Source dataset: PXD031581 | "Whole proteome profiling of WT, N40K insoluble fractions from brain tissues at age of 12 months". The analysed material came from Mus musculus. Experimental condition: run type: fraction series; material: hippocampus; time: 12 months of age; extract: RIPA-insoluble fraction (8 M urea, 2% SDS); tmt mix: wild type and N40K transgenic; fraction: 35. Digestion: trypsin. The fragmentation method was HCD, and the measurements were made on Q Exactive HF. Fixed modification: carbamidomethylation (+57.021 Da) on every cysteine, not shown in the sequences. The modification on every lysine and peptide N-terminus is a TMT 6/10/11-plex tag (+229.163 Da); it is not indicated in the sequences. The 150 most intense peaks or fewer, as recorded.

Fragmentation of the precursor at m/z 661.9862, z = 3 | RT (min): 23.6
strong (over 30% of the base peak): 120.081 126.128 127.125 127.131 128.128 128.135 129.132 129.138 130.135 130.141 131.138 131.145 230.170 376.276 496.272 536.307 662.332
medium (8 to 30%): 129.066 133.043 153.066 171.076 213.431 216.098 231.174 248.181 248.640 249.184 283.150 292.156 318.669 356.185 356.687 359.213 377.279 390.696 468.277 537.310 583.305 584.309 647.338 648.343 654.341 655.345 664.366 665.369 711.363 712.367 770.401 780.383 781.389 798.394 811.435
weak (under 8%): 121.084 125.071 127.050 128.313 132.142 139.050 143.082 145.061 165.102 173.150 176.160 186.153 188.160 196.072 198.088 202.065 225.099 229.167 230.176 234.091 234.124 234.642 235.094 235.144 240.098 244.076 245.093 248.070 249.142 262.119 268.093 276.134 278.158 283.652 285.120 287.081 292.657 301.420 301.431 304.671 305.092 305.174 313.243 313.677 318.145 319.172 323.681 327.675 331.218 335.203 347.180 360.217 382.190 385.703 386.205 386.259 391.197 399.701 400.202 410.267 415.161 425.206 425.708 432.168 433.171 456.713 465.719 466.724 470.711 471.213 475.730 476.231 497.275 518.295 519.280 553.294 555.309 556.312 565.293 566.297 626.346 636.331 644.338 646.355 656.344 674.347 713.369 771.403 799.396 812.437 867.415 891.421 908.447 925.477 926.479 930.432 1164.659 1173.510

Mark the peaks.
m/z 376.276: y1 +K
m/z 536.307: y2 +C
m/z 664.366: y3 +Q
m/z 811.435: y4 +F
m/z 925.477: y5 +N
m/z 359.213: b1 +E
m/z 496.272: b2 +H
m/z 248.640: b2^2
m/z 583.305: b3 +S
m/z 292.156: b3^2
m/z 654.341: b4 +A
m/z 327.675: b4^2
m/z 711.363: b5 +G
m/z 356.185: b5^2
m/z 798.394: b6 +S
m/z 399.701: b6^2
m/z 1173.510: b9 +CTN
m/z 518.295: y2-H2O
m/z 519.280: y2-NH3
m/z 646.355: y3-H2O
m/z 647.338: y3-NH3
m/z 908.447: y5-NH3
m/z 565.293: b3-H2O
m/z 283.150: b3-H2O^2
m/z 636.331: b4-H2O
m/z 318.669: b4-H2O^2
m/z 347.180: b5-H2O^2
m/z 780.383: b6-H2O
m/z 390.696: b6-H2O^2
m/z 470.711: b7-H2O^2
m/z 331.218: a1
m/z 468.277: a2
m/z 555.309: a3
m/z 626.346: a4
m/z 770.401: a6
m/z 127.050: internal GS-H2O
m/z 129.066: internal AG
m/z 145.061: internal GS
m/z 198.088: internal TN-H2O
m/z 216.098: internal TN
m/z 225.099: internal HS
m/z 234.124: internal NF-CO
m/z 248.070: internal SC
m/z 262.119: internal NF
m/z 276.134: internal FQ
m/z 287.081: internal GSC-H2O
m/z 305.092: internal GSC
m/z 120.081: immonium F
m/z 133.043: immonium C(cam)
m/z 230.170: intact tag
m/z 126.128: reporter ion
m/z 127.125: reporter ion
m/z 127.131: reporter ion
m/z 128.128: reporter ion
m/z 128.135: reporter ion
m/z 129.132: reporter ion
m/z 129.138: reporter ion
m/z 130.135: reporter ion
m/z 130.141: reporter ion
m/z 131.138: reporter ion
m/z 131.145: reporter ion
m/z 121.084: immonium F iso1
m/z 132.142: reporter ion iso1
m/z 231.174: intact tag iso1
m/z 249.142: b2^2 iso1
m/z 283.652: b3-H2O^2 iso1
m/z 292.657: b3^2 iso1
m/z 319.172: b4-H2O^2 iso1
m/z 356.687: b5^2 iso1
m/z 360.217: b1 iso1
m/z 377.279: y1 iso1
m/z 391.197: b6-H2O^2 iso1
m/z 400.202: b6^2 iso1
m/z 471.213: b7-H2O^2 iso1
m/z 497.275: b2 iso1
m/z 537.310: y2 iso1
m/z 556.312: a3 iso1
m/z 566.297: b3-H2O iso1
m/z 584.309: b3 iso1
m/z 648.343: y3-NH3 iso1
m/z 655.345: b4 iso1
m/z 656.344: b4 iso2
m/z 665.369: y3 iso1
m/z 712.367: b5 iso1
m/z 713.369: b5 iso2
m/z 771.403: a6 iso1
m/z 781.389: b6-H2O iso1
m/z 799.396: b6 iso1
m/z 812.437: y4 iso1
m/z 926.479: y5 iso1

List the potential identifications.
EHSAGSCTNFQCK 99%